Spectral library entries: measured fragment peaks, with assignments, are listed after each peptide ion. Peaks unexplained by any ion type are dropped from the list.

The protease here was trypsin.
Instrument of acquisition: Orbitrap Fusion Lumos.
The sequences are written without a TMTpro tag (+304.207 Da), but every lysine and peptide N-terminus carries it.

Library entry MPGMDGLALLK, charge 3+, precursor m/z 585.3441
157.13: 5 <int. LA-CO>, 185.13: 4 <int. LA>, 242.15: 3 <int. GLA>, 282.70: 2 <y2++>, 286.14: 2 <int. DGL>
304.09: 4 <int. GMD>, 305.21: 8 <whole tag>, 401.15: 14 <int. PGMD>, 408.26: 6 <a1>, 436.25: 70 <b1>
451.32: 100 <y1>, 458.17: 18 <int. PGMDG>, 564.40: 78 <y2>, 590.33: 32 <b3>, 677.49: 29 <y3>
721.37: 8 <b4>, 748.52: 18 <y4>, 836.39: 11 <b5>, 893.41: 97 <b6>, 978.50: 2 <a7>
1006.50: 9 <b7>, 1077.54: 10 <b8>
Confidence in the match: secure

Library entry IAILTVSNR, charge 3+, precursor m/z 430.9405
158.09: 4 <y1-NH3>, 173.13: 8 <int. TV-CO>, 175.12: 6 <y1>, 201.12: 3 <int. TV>, 202.08: 3 <int. SN>
215.14: 2 <int. LT>, 272.14: 5 <y2-NH3>, 289.16: 2 <y2>, 305.21: 5 <whole tag>, 359.17: 9 <y3-NH3>
376.19: 35 <y3>, 390.30: 8 <a1>, 418.30: 39 <b1>, 461.34: 5 <a2>, 475.26: 32 <y4>
489.34: 100 <b2>, 558.30: 2 <y5-H2O>, 559.29: 3 <y5-NH3>, 574.42: 9 <a3>, 576.31: 62 <y5>
602.42: 56 <b3>, 671.38: 10 <y6-H2O>, 689.39: 18 <y6>, 715.50: 8 <b4>, 784.47: 3 <y7-H2O>
798.54: 3 <b5-H2O>, 855.50: 1 <y8-H2O>
Confidence in the match: secure

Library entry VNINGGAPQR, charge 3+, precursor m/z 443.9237
175.12: 11 <y1>, 200.62: 9 <y3++>, 226.12: 9 <int. PQ>, 303.18: 7 <y2>, 305.21: 22 <whole tag>
376.29: 9 <a1>, 383.20: 29 <y3-NH3>, 400.23: 53 <y3>, 404.28: 42 <b1>, 471.27: 4 <y4>
490.33: 10 <a2>, 518.33: 100 <b2>, 528.29: 15 <y5>, 585.31: 47 <y6>, 603.42: 7 <a3>
631.41: 15 <b3>, 682.33: 16 <y7-NH3>, 699.35: 21 <y7>, 842.47: 6 <b6-NH3>
Confidence in the match: secure

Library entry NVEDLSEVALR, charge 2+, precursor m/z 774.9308
175.12: 51 <y1>, 271.18: 7 <y2-NH3>, 305.21: 15 <whole tag>, 342.21: 8 <y3-NH3>, 391.26: 8 <a1>
419.26: 20 <b1>, 458.31: 33 <y4>, 490.33: 7 <a2>, 518.32: 18 <b2>, 647.36: 17 <b3>
674.38: 10 <y6>, 762.39: 47 <b4>, 765.92: 23 <precursor-H2O++>, 766.42: 25 <precursor-NH3++>, 787.47: 100 <y7>
875.48: 16 <b5>, 902.49: 20 <y8>, 962.51: 8 <b6>, 1031.53: 23 <y9>, 1073.54: 9 <b7-H2O>
1091.55: 25 <b7>, 1130.60: 18 <y10>, 1190.62: 9 <b8>
Confidence in the match: secure

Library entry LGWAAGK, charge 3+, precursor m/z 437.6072
159.09: 22 <imm. W>, 216.11: 2 <int. GW-CO>, 226.16: 5 <y1++>, 244.11: 3 <int. GW>, 254.67: 3 <y2++>
305.21: 14 <whole tag>, 390.30: 8 <a1>, 418.30: 27 <b1>, 451.32: 28 <y1>, 475.32: 70 <b2>
508.34: 100 <y2>, 579.38: 40 <y3>, 633.40: 33 <a3>, 650.41: 6 <y4>, 661.40: 56 <b3>
704.44: 3 <a4>, 732.43: 26 <b4>
Confidence in the match: secure

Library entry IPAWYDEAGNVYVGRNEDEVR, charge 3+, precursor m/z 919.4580
136.08: 4 <imm. Y>, 175.12: 12 <y1>, 257.16: 3 <y2-NH3>, 274.19: 28 <y2>, 305.21: 19 <whole tag>
355.18: 6 <int. PAW>, 390.30: 31 <a1>, 403.23: 33 <y3>, 418.30: 74 <b1>, 518.26: 9 <y4>
558.39: 2 <a3>, 586.39: 7 <b3>, 633.27: 7 <int. PAWYD>, 761.34: 4 <y6>, 772.47: 7 <b4>
789.39: 15 <y14++>, 844.90: 3 <y15-H2O++>, 853.91: 27 <y15++>, 911.42: 4 <y16++>, 913.78: 4 <precursor-NH3+++>
957.44: 5 <y8-NH3>, 992.95: 4 <y17++>, 1050.56: 4 <b6>, 1056.51: 4 <y9-NH3>, 1086.00: 3 <y18++>
1161.53: 9 <y20-NH3++>, 1170.04: 47 <y20++>, 1170.54: 100 <y20++ iso1>, 1219.57: 9 <y10-NH3>
Confidence in the match: secure